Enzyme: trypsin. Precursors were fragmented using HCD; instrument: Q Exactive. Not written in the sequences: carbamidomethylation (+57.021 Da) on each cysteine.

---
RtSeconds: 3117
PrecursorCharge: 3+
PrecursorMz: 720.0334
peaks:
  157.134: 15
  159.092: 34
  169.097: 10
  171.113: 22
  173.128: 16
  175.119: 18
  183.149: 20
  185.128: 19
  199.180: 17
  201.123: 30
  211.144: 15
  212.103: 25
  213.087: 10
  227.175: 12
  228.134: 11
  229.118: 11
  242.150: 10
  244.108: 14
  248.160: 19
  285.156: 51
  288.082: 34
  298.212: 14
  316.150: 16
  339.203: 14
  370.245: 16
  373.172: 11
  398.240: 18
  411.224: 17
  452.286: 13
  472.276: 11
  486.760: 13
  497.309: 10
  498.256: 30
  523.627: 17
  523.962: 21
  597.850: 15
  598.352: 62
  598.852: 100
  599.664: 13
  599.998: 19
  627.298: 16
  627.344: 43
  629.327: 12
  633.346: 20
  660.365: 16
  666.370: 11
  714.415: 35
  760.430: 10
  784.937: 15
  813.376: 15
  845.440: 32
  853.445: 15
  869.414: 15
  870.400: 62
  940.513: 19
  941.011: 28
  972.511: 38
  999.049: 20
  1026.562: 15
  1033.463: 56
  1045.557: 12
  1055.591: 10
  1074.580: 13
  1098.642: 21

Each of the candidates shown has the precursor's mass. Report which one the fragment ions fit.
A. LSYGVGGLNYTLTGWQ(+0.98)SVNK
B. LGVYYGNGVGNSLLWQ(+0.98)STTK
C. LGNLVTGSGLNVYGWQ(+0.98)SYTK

Option: C; peptide: LGNLVTGSGLNVYGWQ(+0.98)SYTK. b and y ions with a match: 1 for A, 2 for B and 13 for C.

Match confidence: almost certain, 99%
Peak labels:
| m/z | ion |
|---|---|
| 159.092 | Imm-W |
| 171.113 | b2 |
| 248.160 | y2 |
| 285.156 | b3 |
| 370.245 | a4 |
| 398.240 | b4 |
| 411.224 | y3 |
| 497.309 | b5 |
| 498.256 | y4 |
| 598.352 | b6 |
| 627.298 | y5 |
| 813.376 | y6 |
| 870.400 | y7 |
| 1026.562 | b11 |
| 1033.463 | y8 |